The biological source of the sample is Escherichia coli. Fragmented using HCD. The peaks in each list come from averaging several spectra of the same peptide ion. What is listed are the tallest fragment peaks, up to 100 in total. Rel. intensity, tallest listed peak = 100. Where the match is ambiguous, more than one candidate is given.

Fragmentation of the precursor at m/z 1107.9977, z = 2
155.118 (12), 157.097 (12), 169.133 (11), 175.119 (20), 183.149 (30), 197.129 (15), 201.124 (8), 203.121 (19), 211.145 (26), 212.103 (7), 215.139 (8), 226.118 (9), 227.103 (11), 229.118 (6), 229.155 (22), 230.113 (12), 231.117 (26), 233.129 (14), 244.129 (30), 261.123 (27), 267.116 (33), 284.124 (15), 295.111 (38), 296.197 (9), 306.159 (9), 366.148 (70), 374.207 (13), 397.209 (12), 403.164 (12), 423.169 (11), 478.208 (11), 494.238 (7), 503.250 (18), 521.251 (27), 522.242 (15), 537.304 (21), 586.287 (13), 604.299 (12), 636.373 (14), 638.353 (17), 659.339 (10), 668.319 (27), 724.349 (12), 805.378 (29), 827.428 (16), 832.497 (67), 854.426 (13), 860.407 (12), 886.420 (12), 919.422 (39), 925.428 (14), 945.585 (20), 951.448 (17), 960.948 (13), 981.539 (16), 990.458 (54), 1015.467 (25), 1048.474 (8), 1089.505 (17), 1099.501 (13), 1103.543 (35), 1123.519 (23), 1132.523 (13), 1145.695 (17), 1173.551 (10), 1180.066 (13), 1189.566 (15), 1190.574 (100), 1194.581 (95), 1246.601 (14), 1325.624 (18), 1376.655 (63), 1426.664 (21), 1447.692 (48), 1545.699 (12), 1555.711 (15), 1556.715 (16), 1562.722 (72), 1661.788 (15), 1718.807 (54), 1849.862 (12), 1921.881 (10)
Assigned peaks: {"1190.57": "y10", "1562.72": "y13", "366.15": "b3", "1376.66": "y11", "990.46": "y8", "1718.81": "y15", "1447.69": "y12", "919.42": "y7", "295.11": "b2", "1103.54": "y9", "267.12": "a2", "805.38": "y6", "668.32": "y5", "521.25": "y4", "175.12": "y1", "1661.79": "y14", "925.43": "y16²⁺", "960.95": "y17²⁺", "1849.86": "y16", "157.10": "internal GV", "1545.70": "y13-NH3", "403.16": "internal MGVD", "724.35": "y12²⁺", "423.17": "internal YAMG", "1173.55": "y10-NH3", "306.16": "y2", "201.12": "internal SL"}
Top hit: MYAMGVDAWSLANHFSQMR [firm, 99%]
Modified residues: none
Calculated mass: 2213.9809 Da
Matched intensity: 46%
Protein: Penicillin-binding protein activator LpoA (lpoA, P45464)
Location: 620-638
Species: Escherichia coli